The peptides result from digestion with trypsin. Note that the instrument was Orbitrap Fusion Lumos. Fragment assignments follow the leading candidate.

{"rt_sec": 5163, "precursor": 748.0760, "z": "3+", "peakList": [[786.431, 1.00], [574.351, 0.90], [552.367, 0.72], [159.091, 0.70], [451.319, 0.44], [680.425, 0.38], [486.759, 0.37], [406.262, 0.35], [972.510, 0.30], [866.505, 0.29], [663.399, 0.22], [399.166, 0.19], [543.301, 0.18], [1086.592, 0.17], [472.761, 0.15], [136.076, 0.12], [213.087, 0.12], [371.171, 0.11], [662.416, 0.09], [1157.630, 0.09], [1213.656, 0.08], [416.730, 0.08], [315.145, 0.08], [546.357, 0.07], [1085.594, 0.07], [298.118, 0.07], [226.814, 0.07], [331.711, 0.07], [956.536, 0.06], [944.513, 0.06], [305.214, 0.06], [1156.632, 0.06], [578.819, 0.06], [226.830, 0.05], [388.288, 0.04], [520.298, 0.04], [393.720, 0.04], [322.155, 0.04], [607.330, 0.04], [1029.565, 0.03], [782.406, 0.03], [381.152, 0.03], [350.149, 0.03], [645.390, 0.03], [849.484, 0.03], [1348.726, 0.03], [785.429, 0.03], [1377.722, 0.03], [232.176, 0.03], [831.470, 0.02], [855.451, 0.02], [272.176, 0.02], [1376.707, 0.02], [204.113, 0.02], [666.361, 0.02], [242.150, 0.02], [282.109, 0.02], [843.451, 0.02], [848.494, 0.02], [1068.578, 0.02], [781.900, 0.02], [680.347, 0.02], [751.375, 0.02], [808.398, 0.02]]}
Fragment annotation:
- 451.32: y1 +K[TMTpro]
- 552.37: y2 +T
- 680.43: y3 +Q
- 866.51: y4 +W
- 1029.57: y5 +Y
- 1086.59: y6 +G
- 1157.63: y7 +A
- 406.26: b1 +[TMTpro]-T
- 574.35: b3 +PA
- 786.43: b5 +PD
- 972.51: b6 +W
- 1085.59: b7 +L
- 1156.63: b8 +A
- 1213.66: b9 +G
- 1376.71: b10 +Y
- 662.42: y3-18
- 663.40: y3-17
- 331.71: y3-18^2+
- 848.49: y4-18
- 849.48: y4-17
- 1068.58: y6-18
- 546.36: a3
- 944.51: a6
- 1348.73: a10
- 213.09: internal-PD
- 242.15: internal-LAG
- 315.15: internal-WQ
- 322.16: internal-YW-28
- 350.15: internal-YW
- 399.17: internal-PDW
- 136.08: immonium Y
- 159.09: immonium W
- 305.21: whole tag
- 1377.72: b10 isotope
Best candidate: [TMTpro]-TPAPDWLAGYWQTK[TMTpro] [99%]
Modified residues: a TMTpro tag on the N-terminus and a TMTpro tag on K14
Bond coverage: 11 of 13